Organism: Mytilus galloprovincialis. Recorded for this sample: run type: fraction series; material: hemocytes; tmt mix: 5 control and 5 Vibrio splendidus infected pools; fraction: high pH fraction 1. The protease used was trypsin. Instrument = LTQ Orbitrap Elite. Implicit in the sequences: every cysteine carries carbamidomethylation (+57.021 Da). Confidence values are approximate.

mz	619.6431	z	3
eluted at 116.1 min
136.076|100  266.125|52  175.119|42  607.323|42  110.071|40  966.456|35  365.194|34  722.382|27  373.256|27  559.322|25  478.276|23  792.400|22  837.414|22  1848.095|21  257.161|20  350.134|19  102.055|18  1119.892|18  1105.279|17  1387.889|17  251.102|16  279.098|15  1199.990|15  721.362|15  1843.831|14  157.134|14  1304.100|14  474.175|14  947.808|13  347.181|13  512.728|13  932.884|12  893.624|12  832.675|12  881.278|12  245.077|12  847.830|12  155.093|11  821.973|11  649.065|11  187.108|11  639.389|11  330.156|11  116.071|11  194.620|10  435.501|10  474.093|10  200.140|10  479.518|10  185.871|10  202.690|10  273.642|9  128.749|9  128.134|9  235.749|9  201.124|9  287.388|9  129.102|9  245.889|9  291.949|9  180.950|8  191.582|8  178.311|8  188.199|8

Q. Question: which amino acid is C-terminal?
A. Arginine, i.e. R.

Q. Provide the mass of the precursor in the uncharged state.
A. Take the m/z, subtract 1.00728, multiply what remains by 3, and you get 1855.907 Da.

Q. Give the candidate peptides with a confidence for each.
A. HQVLENAVEDYADVVR - 99%

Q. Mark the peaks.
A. 175.12 (y1 +R), 373.26 (y3 +VV), 559.32 (y5 +AD), 722.38 (y6 +Y), 837.41 (y7 +D), 966.46 (y8 +E), 266.13 (b2 +HQ), 365.19 (b3 +V), 478.28 (b4 +L), 607.32 (b5 +E), 721.36 (b6 +N), 792.40 (b7 +A), 257.16 (y2-NH3), 347.18 (b3-H2O), 245.08 (internal ED), 251.10 (internal DY-CO), 279.10 (internal DY), 350.13 (internal DYA), 102.06 (imm(E)), 110.07 (imm(H)), 136.08 (imm(Y))